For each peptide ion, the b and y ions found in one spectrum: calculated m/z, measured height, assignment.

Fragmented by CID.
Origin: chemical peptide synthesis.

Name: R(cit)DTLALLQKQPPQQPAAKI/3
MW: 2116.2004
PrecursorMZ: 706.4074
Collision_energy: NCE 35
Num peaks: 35
260.20 7 y2
273.12 1 b2
331.23 2 y3
374.17 1 b3
426.75 3 y8++
475.28 100 y9++
487.25 1 b4
499.32 16 y5
520.81 12 b9++
539.31 5 y10++
558.29 1 b5
584.84 13 b10++
603.35 19 y11++
627.38 4 y6
633.36 2 b11++
667.38 24 y12++
671.37 1 b6
723.92 35 y13++
755.44 1 y7
780.47 44 y14++
784.46 2 b7
809.95 6 b14++
815.99 51 y15++
852.49 20 y8
872.53 4 y16++
893.99 2 b16++
912.51 5 b8
923.05 29 y17++
929.51 10 b17++
949.55 58 y9
980.56 13 y18++
993.56 2 b18++
1040.61 3 b9
1077.61 2 y10
1168.67 7 b10

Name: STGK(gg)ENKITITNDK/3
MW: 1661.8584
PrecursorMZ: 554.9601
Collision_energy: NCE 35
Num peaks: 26
189.09 5 b2
346.18 2 y6++
376.18 3 y3
402.73 3 y7++
430.22 7 b7++
466.77 3 y8++
477.23 32 y4
486.76 49 b8++
488.25 3 b4
523.80 9 y9++
537.28 100 b9++
588.32 6 y10++
590.31 27 y5
593.82 6 b10++
617.29 4 b5
644.35 2 b11++
691.36 85 y6
701.37 5 b12++
709.39 18 y11++
731.33 3 b6
737.90 52 y12++
758.88 4 b13++
788.42 2 y13++
804.45 12 y7
859.43 5 b7
972.51 2 b8

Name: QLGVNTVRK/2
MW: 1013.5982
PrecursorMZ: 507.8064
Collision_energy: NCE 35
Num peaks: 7
387.24 20 y7++
434.75 80 b8++
443.78 40 y8++
617.37 60 y5
773.46 100 y7
868.50 40 b8
886.55 40 y8

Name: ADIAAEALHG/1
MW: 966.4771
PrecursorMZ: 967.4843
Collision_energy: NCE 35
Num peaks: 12
300.16 1 b3
326.18 2 y3
397.22 4 y4
442.23 2 b5
526.26 5 y5
571.27 8 b6
597.30 9 y6
642.31 35 b7
668.34 5 y7
755.39 37 b8
781.42 28 y8
892.45 100 b9

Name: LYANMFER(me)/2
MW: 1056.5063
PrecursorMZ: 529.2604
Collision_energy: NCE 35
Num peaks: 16
189.13 6 y1
277.15 30 b2
318.18 5 y2
348.19 8 b3
355.67 8 y5++
391.19 2 y6++
462.23 4 b4
465.25 26 y3
472.72 7 y7++
593.28 8 b5
596.29 9 y4
710.33 24 y5
740.34 1 b6
781.37 100 y6
869.39 3 b7
944.43 7 y7

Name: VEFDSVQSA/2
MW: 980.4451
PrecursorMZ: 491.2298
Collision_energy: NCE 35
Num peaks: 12
177.09 20 y2
229.12 44 b2
305.15 24 y3
376.19 16 b3
404.21 12 y4
578.25 12 b5
606.27 8 y6
677.31 36 b6
753.34 100 y7
805.37 48 b7
882.38 8 y8
892.40 40 b8

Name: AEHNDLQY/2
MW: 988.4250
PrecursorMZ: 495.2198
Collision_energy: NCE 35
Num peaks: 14
182.08 40 y1
201.09 17 b2
310.14 9 y2
338.15 1 b3
340.65 3 b6++
395.18 26 y6++
404.68 61 b7++
423.22 1 y3
452.19 2 b4
459.70 4 y7++
567.22 2 b5
680.30 25 b6
789.35 62 y6
808.36 100 b7